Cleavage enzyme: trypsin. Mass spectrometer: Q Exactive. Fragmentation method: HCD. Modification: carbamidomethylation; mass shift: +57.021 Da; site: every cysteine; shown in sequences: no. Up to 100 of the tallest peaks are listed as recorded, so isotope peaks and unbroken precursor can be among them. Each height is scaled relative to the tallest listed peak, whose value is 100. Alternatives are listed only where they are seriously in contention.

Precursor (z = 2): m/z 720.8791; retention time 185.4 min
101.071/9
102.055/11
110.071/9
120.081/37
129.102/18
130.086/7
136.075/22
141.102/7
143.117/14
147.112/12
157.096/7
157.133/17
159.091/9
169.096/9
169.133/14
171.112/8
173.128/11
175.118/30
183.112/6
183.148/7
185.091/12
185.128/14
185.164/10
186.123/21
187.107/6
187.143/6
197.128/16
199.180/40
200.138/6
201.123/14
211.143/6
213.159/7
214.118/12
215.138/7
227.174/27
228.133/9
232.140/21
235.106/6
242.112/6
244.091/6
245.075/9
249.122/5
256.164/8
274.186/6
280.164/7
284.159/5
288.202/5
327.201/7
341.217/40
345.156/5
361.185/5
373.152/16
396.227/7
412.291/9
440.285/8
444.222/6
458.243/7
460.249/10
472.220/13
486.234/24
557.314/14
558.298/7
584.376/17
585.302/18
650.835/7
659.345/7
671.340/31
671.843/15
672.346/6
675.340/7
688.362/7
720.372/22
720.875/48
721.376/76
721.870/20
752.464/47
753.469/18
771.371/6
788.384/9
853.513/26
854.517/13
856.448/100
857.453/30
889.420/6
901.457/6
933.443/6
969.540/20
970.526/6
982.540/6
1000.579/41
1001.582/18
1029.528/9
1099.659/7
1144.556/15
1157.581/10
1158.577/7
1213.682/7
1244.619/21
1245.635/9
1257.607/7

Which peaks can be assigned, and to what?
169.13 a2, 175.12 y1, 197.13 b2, 232.14 y2, 242.11 internal PSG, 256.16 a3, 284.16 b3, 373.15 internal PSGM, 460.25 y4, 472.22 b5, 486.23 internal PSGML, 585.30 b6, 671.34 y13++, 671.84 y13++ M+1, 672.35 y13++ M+2, 688.36 y6, 720.88 parent++, 721.38 parent++ M+1, 856.45 y8, 857.45 y8 M+1, 969.54 y9, 1157.58 y11, 1158.58 y11 M+1, 1244.62 y12

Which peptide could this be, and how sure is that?
VPSGMLPALDLDGR [0.99]

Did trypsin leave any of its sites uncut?
The peptide contains none.

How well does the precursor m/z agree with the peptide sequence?
The computed m/z is 720.8794; the error is therefore -0.4 ppm.

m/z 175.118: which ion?
Identity of m/z 175.118: y1 - the last residue (R), charge 1+.